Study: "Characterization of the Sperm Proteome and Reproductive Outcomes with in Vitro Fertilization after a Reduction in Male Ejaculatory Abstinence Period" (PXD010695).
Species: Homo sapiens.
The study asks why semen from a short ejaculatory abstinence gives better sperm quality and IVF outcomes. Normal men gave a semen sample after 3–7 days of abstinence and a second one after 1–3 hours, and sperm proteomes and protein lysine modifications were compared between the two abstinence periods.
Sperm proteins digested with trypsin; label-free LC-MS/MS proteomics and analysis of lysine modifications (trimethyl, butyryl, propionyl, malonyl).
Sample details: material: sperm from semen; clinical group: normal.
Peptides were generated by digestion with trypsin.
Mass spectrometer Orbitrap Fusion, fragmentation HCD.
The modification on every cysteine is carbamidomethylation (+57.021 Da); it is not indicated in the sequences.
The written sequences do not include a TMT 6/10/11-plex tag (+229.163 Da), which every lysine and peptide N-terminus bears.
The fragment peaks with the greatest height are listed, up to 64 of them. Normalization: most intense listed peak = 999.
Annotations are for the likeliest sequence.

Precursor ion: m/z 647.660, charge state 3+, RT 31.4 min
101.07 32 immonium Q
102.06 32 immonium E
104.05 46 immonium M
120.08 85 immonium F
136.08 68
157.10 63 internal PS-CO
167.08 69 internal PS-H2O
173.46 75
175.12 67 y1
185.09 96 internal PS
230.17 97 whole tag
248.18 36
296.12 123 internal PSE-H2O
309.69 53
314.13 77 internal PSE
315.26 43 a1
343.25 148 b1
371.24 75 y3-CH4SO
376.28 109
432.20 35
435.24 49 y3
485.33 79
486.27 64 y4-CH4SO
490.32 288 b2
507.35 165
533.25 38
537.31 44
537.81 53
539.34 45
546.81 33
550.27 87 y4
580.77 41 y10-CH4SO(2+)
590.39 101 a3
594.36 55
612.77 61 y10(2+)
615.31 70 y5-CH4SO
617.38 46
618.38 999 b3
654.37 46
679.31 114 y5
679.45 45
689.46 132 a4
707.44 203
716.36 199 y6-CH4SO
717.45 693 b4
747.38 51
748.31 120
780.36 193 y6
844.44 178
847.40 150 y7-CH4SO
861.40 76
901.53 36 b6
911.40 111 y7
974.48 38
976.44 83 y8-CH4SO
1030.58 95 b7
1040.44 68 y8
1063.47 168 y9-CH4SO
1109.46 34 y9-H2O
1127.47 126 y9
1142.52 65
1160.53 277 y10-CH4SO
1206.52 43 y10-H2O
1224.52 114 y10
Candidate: IFQVPSEMTEDIM[+15.9949]R, 99%
Modified residues: oxidation on M13; Explained intensity: 76%; Protein: Spermatogenesis-associated protein 19, mitochondrial (SPATA19, Q7Z5L4); Location: 124-137; Taxon: Homo sapiens
Likely interfering peptide: HLGGIPWTYAEDAVPTLTPCR (4+, m/z 646.59): 432.20 y3, 533.25 y4, 594.36 b4, 707.44 b5, 747.38 y6, 844.44 y7